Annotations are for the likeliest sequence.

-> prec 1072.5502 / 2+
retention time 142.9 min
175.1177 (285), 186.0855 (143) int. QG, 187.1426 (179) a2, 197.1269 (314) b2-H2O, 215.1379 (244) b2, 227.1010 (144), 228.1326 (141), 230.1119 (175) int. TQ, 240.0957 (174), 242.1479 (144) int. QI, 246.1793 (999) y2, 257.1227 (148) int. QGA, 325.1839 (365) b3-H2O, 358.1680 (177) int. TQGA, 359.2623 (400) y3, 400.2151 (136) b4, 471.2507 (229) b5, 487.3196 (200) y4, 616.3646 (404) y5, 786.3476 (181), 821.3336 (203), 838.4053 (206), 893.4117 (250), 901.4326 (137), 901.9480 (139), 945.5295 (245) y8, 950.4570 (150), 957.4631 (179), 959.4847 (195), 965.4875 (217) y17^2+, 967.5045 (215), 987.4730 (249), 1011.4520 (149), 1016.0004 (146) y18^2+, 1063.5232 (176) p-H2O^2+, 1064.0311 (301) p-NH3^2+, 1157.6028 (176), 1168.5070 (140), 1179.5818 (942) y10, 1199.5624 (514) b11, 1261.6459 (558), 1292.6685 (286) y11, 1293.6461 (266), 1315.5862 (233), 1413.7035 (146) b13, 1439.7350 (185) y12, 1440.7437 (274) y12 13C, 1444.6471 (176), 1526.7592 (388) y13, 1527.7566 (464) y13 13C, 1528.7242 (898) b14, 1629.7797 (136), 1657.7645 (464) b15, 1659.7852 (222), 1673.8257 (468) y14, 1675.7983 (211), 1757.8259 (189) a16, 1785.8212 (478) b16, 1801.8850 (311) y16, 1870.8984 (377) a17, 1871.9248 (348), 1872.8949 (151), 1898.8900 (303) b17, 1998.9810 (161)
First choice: LTQGAFSFLPDLTDEQIVK and a sodium ion in place of a proton (+21.982 Da), position not fixed by the fragments
Posterior probability: 90%
Other candidates: nothing close
Precursor neutral mass: 2143.086 Da

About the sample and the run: enzyme=trypsin. Spectra were acquired on Q Exactive.